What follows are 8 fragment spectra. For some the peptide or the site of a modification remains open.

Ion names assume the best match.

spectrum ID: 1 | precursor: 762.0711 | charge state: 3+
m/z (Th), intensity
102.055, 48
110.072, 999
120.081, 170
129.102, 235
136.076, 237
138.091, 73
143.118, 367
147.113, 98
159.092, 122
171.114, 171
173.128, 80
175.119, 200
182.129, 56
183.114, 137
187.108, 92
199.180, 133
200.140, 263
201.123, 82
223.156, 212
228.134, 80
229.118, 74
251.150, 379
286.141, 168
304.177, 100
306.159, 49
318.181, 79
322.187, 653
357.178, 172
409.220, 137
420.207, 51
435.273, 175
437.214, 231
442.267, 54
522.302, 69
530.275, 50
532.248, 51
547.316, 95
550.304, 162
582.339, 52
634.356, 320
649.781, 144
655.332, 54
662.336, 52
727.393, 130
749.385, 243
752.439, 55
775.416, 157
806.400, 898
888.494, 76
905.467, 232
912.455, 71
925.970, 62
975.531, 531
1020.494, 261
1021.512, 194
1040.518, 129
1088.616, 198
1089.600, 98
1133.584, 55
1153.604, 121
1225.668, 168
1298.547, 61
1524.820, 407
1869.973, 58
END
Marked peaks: {"530.275": "y4", "322.187": "b3 +ALH", "435.273": "b4 +L", "582.339": "b5 +F", "752.439": "b7 +GL", "304.177": "b3-18", "925.970": "b18-18^2", "318.181": "internal-LFG", "110.072": "immonium H", "120.081": "immonium F"}
Likeliest peptide: ALHLFGLLSDGGVHSHINHLF (75%)

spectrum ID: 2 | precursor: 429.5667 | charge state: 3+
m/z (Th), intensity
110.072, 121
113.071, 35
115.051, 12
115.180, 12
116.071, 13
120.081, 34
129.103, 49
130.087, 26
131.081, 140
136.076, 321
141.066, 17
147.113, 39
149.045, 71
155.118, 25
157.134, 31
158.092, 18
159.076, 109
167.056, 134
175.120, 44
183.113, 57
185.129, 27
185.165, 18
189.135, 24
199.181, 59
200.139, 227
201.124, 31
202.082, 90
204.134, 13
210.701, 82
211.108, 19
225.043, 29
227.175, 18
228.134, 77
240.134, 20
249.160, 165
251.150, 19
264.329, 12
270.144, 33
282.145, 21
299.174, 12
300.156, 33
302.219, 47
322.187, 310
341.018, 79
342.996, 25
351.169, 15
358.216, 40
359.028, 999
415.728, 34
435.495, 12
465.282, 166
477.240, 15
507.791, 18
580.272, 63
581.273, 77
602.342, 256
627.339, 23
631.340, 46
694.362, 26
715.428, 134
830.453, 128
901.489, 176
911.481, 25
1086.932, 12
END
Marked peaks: {"189.135": "y1 +R[Methyl]", "302.219": "y2 +I", "465.282": "y3 +Y", "602.342": "y4 +H", "715.428": "y5 +I", "358.216": "y5^2", "830.453": "y6 +D", "415.728": "y6^2", "901.489": "y7 +A", "507.791": "y8^2 +L", "159.076": "b2 +AS", "141.066": "b2-18", "131.081": "a2", "299.174": "internal-NLA", "300.156": "internal-LAD", "110.072": "immonium H", "136.076": "immonium Y"}
Likeliest peptide: ASNLADIHYIR[Methyl] (60%)

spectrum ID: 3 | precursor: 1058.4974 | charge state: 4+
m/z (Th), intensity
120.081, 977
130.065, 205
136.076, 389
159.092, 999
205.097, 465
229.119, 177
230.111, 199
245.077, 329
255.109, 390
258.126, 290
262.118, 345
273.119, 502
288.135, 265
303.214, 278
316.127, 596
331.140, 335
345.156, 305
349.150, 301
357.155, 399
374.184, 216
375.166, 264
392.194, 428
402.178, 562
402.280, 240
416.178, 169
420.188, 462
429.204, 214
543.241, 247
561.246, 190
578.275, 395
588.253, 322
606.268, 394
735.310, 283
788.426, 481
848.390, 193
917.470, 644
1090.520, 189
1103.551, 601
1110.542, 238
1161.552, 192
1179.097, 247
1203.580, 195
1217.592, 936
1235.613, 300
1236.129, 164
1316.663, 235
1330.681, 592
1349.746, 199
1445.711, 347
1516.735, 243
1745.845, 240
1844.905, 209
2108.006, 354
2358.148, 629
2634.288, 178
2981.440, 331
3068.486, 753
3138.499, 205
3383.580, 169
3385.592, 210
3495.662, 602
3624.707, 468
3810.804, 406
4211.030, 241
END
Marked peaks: {"303.214": "y2 +RK", "402.280": "y3 +V", "788.426": "y6 +NE[Methyl]E", "917.470": "y7 +E", "1103.551": "y8 +W", "1217.592": "y9 +N", "1330.681": "y10 +L", "1445.711": "y11 +D", "1516.735": "y12 +A", "1745.845": "y14 +TQ", "1844.905": "y15 +V", "1110.542": "y18^2 +LFD", "1235.613": "y20^2 +LH", "2981.440": "y24", "3068.486": "y25 +S", "3383.580": "y28 +DEA", "205.097": "b2 +FG", "262.118": "b3 +G", "349.150": "b4 +S", "420.188": "b5 +A", "606.268": "b6 +W", "735.310": "b7 +E", "848.390": "b8 +L", "331.140": "b4-18", "402.178": "b5-18", "588.253": "b6-18", "392.194": "a5", "578.275": "a6", "229.119": "internal-LD", "230.111": "internal-TQ", "245.077": "internal-DE", "255.109": "internal-SGQ-18", "258.126": "internal-AW", "273.119": "internal-SGQ", "288.135": "internal-WE-28", "316.127": "internal-WE", "345.156": "internal-SAW", "416.178": "internal-TQAD", "120.081": "immonium F", "136.076": "immonium Y", "159.092": "immonium W"}
Likeliest peptide: FGGSAWELDEASGQYYLHLFDVTQADLNWENE[Methyl]EVRK (45%); or FGGSAWELDEASGQYYLHLFDVTQADLNWENEE[Methyl]VRK (45%)
Localization is not certain.
Taxon: Bacillus subtilis

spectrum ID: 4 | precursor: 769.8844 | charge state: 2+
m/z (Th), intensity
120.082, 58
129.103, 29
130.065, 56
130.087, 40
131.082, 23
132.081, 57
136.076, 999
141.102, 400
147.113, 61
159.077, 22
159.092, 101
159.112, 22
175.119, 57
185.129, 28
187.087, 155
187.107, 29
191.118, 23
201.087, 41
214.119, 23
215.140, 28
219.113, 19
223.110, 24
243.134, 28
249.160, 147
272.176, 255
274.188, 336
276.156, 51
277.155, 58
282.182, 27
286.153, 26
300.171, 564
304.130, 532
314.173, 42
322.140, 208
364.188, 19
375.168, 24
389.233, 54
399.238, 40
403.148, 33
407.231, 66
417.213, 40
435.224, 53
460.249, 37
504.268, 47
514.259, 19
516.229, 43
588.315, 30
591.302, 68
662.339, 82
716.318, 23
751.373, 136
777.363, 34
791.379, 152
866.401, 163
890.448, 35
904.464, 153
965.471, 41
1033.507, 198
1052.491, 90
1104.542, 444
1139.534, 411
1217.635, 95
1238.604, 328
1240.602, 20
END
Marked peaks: nothing assigned
Likeliest peptide: no peptide assigned

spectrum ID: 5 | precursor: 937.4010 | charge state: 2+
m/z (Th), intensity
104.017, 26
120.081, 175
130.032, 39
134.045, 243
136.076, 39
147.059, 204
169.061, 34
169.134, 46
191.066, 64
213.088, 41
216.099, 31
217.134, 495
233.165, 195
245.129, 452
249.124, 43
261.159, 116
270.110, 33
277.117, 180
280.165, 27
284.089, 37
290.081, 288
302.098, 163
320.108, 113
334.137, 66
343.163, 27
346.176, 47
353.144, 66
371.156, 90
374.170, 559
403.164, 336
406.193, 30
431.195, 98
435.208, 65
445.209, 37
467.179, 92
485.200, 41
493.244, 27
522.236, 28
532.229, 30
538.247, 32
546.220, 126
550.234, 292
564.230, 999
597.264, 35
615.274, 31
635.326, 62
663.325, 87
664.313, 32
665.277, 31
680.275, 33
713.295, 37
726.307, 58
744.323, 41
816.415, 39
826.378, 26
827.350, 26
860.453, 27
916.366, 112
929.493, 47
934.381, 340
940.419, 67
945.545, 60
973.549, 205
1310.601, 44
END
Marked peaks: {"134.045": "y1 +D", "191.066": "y2 +G", "320.108": "y3 +E", "467.179": "y4 +F", "564.230": "y5 +P", "665.277": "y6 +T", "934.381": "y9 +PDG", "261.159": "b2 +FI", "435.208": "b3 +C[+71.0371]", "550.234": "b4 +D", "663.325": "b5 +I", "826.378": "b6 +Y", "940.419": "b7 +N", "302.098": "y3-18", "546.220": "y5-18", "916.366": "y9-18", "532.229": "b4-18", "233.165": "a2", "522.236": "a4", "635.326": "a5", "213.088": "internal-PD", "217.134": "internal-PF-28", "245.129": "internal-PF", "249.124": "internal-FE-28", "270.110": "internal-PDG", "277.117": "internal-FE", "290.081": "internal-C[+71.0371]D", "334.137": "internal-FEG", "346.176": "internal-TPF", "371.156": "internal-PDGT", "374.170": "internal-PFE", "403.164": "internal-IC[+71.0371]D", "431.195": "internal-PFEG", "615.274": "internal-PDGTPF", "120.081": "immonium F", "136.076": "immonium Y"}
Likeliest peptide: FIC[+71.0371]DIYNPDGTPFEGD (90%)
Taxon: Bacillus subtilis

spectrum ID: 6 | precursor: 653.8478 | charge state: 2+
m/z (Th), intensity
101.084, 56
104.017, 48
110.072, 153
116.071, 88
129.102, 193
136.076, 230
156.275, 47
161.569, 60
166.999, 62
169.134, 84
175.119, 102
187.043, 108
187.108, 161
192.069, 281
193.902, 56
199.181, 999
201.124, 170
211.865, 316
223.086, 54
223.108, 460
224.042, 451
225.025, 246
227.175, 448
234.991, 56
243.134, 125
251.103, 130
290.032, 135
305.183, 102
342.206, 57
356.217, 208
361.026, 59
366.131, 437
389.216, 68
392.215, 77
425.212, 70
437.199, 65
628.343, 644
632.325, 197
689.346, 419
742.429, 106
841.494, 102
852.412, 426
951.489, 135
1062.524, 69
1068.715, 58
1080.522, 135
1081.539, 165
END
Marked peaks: nothing assigned
Likeliest peptide: no confident match

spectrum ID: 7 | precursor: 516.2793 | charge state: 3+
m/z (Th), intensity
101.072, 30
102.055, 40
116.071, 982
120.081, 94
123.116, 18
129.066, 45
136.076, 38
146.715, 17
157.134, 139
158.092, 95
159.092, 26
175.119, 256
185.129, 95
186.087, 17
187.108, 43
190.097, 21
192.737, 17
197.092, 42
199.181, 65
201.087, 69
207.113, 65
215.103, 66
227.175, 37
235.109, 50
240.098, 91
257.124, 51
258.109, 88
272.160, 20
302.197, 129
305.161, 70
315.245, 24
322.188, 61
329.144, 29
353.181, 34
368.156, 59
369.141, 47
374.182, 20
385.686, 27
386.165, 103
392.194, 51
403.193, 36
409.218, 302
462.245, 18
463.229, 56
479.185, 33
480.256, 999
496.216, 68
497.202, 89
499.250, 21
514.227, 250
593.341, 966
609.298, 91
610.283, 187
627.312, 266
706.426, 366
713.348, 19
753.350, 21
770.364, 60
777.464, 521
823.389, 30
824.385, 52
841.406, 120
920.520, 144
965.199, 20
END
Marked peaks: {"175.119": "y1 +R", "322.188": "y2 +F", "409.218": "y3 +S", "480.256": "y4 +A", "593.341": "y5 +L", "706.426": "y6 +I", "777.464": "y7 +A", "920.520": "y8 +E[Methyl]", "186.087": "b2 +QG", "257.124": "b3 +A", "386.165": "b4 +E", "514.227": "b5 +Q", "627.312": "b6 +I", "770.364": "b7 +E[Methyl]", "841.406": "b8 +A", "305.161": "y2-17", "392.194": "y3-17", "462.245": "y4-18", "463.229": "y4-17", "240.098": "b3-17", "368.156": "b4-18", "369.141": "b4-17", "496.216": "b5-18", "497.202": "b5-17", "609.298": "b6-18", "610.283": "b6-17", "823.389": "b8-18", "824.385": "b8-17", "101.072": "a1", "158.092": "a2", "129.066": "internal-GA", "157.134": "internal-AI-28", "185.129": "internal-AI", "187.108": "internal-E[Methyl]A-28", "197.092": "internal-E[Methyl]A-18", "199.181": "internal-IL-28", "201.087": "internal-AE", "207.113": "internal-SF-28", "215.103": "internal-E[Methyl]A", "227.175": "internal-IL", "235.109": "internal-SF", "258.109": "internal-EQ", "272.160": "internal-LAS", "329.144": "internal-AEQ", "102.055": "immonium E", "120.081": "immonium F"}
Likeliest peptide: QGAEQIE[Methyl]AILASFR (90%)
Bond coverage: 12 of 13
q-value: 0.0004
Taxon: Bacillus subtilis
Order not fixed by the main ion series: Q1-G2

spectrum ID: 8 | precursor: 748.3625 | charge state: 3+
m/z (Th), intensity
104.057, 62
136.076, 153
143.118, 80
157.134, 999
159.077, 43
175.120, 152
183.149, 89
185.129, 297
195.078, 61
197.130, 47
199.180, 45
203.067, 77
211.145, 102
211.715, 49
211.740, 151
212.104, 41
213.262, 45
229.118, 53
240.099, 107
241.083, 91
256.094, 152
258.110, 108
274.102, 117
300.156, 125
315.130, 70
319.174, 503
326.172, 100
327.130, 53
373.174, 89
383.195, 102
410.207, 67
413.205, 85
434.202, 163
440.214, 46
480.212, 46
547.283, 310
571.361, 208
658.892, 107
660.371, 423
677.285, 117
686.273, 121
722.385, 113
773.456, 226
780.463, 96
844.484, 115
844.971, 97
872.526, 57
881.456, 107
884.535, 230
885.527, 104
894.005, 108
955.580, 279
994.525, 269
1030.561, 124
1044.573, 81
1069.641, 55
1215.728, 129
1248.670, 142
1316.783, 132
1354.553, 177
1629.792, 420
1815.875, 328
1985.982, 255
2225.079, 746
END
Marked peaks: {"175.120": "y1 +R", "319.174": "y3 +GS", "434.202": "y4 +D", "547.283": "y5 +L", "660.371": "y6 +L", "773.456": "y7 +I", "872.526": "y8 +V", "1044.573": "y10 +GD", "1629.792": "y15", "1815.875": "y17 +SV", "1985.982": "y19 +GI", "258.110": "b2 +QE", "315.130": "b3 +G", "240.099": "b2-18", "241.083": "b2-17", "410.207": "b4-18", "1354.553": "b13-17", "256.094": "internal-TGD-18", "274.102": "internal-TGD", "300.156": "internal-EGI", "373.174": "internal-TGDV", "136.076": "immonium Y"}
Likeliest peptide: QEGISVPDSYTGDVILLDGSR, carrying a sodium ion in place of a proton (+21.982 Da) at an undetermined site (90%)

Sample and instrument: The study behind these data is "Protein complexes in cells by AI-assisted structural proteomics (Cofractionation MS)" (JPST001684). Sample from Bacillus subtilis subsp. subtilis str. 168. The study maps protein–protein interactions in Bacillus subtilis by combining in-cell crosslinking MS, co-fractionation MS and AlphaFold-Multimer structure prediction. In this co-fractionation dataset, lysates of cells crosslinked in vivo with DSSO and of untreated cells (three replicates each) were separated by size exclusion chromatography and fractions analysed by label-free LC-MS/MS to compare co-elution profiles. Protease for the digest: trypsin. MS instrument: Q Exactive.